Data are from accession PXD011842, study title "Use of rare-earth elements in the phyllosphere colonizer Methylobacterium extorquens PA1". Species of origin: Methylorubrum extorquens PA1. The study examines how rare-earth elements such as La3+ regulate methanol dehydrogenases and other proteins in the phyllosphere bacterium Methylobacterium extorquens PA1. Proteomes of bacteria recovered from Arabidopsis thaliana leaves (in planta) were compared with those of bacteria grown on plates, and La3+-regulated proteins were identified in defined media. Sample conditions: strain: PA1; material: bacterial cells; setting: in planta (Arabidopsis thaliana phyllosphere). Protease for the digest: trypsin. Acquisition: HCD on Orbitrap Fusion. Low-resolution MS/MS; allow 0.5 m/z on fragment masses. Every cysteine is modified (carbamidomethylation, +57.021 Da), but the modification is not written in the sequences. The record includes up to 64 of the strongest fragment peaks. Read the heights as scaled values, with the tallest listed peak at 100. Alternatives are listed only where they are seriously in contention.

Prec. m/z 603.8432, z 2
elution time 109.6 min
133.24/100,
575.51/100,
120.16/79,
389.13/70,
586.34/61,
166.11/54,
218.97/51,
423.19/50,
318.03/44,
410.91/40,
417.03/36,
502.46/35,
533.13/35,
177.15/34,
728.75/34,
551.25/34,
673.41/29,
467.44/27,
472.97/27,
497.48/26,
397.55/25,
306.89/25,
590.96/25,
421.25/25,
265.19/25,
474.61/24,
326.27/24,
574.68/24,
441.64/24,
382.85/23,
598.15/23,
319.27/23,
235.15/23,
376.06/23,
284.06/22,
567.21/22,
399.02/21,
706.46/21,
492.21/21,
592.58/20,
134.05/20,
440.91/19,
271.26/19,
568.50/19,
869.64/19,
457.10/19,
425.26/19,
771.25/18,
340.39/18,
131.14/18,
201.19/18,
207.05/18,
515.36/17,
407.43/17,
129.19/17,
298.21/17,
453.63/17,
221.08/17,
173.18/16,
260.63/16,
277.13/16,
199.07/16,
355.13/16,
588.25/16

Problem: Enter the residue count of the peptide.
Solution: It contains 11 residues.

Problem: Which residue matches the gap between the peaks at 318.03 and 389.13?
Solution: Spacing 71.10 -> alanine (A), residue mass 71.04.

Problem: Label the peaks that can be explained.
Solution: y1 166.11; y2 265.19; b2 218.97; b3 318.03; b4 389.13; b5 502.46; b2-H2O 201.19

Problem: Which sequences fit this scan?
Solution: FAVAIPELTVF
Confidence in the match: 99%
Alternatives: none found

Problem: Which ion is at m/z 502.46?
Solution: What appears at m/z 502.46 is b5, namely the first 5 residues (FAVAI), charge 1+.

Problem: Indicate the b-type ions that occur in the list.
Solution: b2, b3, b4 and b5.

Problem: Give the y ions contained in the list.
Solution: y1 and y2.